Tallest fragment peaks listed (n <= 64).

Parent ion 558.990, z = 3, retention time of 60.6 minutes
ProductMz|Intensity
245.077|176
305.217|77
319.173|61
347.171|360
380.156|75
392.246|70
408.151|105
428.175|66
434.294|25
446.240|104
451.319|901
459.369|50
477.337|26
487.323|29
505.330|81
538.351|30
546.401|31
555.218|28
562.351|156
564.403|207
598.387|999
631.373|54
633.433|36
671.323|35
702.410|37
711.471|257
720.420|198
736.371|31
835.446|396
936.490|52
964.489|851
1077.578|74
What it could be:
  [TMTpro]-SLGSADELFK[TMTpro] [99%]
Modified residues: a TMTpro tag on the N-terminus and a TMTpro tag on K10
Formula: C63[13C]14H125N13[15N]4O23
Theoretical neutral mass: 1673.9485 Da
Explained intensity: 79%
Backbone bonds with an ion: 8 of 9
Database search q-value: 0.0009
Source protein: Early endosome antigen 1 (EEA1, Q15075)
Location: 49-58
Protein's organism: Homo sapiens
Observed mass: 1673.948 Da
Stretches of unproven order: S4-A5
Assigned peaks: 245.08 -> internal-DE; 305.22 -> cleaved tag; 392.25 -> b1; 434.29 -> y1-NH3; 451.32 -> y1; 477.34 -> a2; 487.32 -> b2-H2O; 505.33 -> b2; 562.35 -> b3; 598.39 -> y2; 631.37 -> b4-H2O; 702.41 -> b5-H2O; 711.47 -> y3; 720.42 -> b5; 835.45 -> b6; 936.49 -> a7; 964.49 -> b7; 1077.58 -> b8

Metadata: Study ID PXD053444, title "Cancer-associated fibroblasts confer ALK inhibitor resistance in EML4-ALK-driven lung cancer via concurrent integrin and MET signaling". The analysed material came from Homo sapiens. Sample details: run type: fraction series; extract: whole proteome (no phospho-enrichment); tmt channels: vehicle (DMSO) or ALK inhibitor (AL1), monoculture or coculture with fibroblasts, 4 replicates each; fraction: 15. The enzyme used for digestion was trypsin. Mass spectrometer: Q Exactive.